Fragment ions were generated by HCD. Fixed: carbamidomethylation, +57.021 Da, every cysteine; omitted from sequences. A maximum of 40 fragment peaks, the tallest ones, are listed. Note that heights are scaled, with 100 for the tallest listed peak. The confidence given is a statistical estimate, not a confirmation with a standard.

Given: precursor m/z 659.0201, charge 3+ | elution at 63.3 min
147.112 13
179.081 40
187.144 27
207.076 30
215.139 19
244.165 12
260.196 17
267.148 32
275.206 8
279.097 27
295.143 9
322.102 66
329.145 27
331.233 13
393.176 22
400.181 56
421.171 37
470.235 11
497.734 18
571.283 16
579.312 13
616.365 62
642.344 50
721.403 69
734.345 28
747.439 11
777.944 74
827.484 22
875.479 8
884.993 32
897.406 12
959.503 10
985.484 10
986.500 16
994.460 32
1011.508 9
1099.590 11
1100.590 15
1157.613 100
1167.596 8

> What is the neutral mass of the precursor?
The value is 1974.038 Da, the product of (m/z − 1.00728) and 3.

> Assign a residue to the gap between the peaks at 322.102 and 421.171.
Gap of 99.069 observed, consistent with residue mass 99.068 for valine (V).

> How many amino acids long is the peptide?
17 residues.

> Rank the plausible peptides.
[Carbamyl]-YDVLGVKPNATQEELKK (secure, 99%)

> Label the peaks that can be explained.
m/z 147.11: y1
m/z 179.08: a1
m/z 207.08: b1
m/z 275.21: y2
m/z 322.10: b2
m/z 393.18: a3
m/z 421.17: b3
m/z 579.31: y10²⁺
m/z 721.40: y13²⁺
m/z 777.94: y14²⁺
m/z 827.48: y15²⁺
m/z 875.48: y7
m/z 884.99: y16²⁺
m/z 1157.61: y10